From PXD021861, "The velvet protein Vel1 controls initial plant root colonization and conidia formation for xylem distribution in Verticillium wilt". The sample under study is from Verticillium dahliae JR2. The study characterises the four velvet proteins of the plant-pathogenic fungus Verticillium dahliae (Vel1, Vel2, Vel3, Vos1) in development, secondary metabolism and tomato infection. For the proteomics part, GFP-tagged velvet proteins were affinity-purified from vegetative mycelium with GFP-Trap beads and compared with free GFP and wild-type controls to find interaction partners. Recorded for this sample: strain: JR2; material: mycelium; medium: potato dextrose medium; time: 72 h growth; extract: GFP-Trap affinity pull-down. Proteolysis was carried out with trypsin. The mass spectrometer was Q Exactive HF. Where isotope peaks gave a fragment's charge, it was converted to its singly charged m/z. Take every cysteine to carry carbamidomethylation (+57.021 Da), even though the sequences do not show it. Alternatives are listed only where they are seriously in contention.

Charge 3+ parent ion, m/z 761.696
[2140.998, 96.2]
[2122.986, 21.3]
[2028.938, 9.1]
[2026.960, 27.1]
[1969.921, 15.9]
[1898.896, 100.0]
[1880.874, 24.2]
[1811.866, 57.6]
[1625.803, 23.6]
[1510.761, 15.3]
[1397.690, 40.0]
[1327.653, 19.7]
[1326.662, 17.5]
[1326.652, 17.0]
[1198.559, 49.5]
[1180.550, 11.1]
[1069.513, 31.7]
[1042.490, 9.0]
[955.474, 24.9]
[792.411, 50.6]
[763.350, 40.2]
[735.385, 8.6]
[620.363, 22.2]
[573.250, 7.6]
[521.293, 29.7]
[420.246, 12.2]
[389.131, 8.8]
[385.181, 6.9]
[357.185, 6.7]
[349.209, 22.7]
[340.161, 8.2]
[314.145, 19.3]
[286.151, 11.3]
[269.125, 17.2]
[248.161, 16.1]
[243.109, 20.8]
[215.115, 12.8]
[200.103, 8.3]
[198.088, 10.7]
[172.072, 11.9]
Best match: AAGGGASGEDLAKENYGDVTATTK
Certainty: 99%
Molecular formula: C94H151N27O39 | Monoisotopic mass: 2282.0662 Da | Explained intensity: 87% | Bond coverage: 20 of 23 | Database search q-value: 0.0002 | Source protein: Aspartate--tRNA ligase, cytoplasmic (BJF96_g3800, A0A2J8C7E0) | Residues the ladder does not order: G8-E9, T23-K24
Peak identities: 1898.896 y18 | 2140.998 y22 | 1811.866 y17 | 792.411 y8 | 1198.559 y11 | 1397.690 y13 | 1069.513 y10 | 521.293 y5 | 2026.960 y20 | 955.474 y9 | 1880.874 y18-H2O | 1625.803 y15 | 349.209 y3 | 620.363 y6 | 2122.986 y22-H2O | 243.109 AGGG internal | 1327.653 y12 M+1 | 314.145 b5 | 1326.652 y12 | 248.161 y2 | 1969.921 y19 | 1510.761 y14 | 420.246 y4 | 172.072 GGG internal | 286.151 a5 | 1180.550 y11-H2O | 1042.490 y21^2 | 389.131 SGED internal | 735.385 y7 | 200.103 b3 | 385.181 b6 | 357.185 a6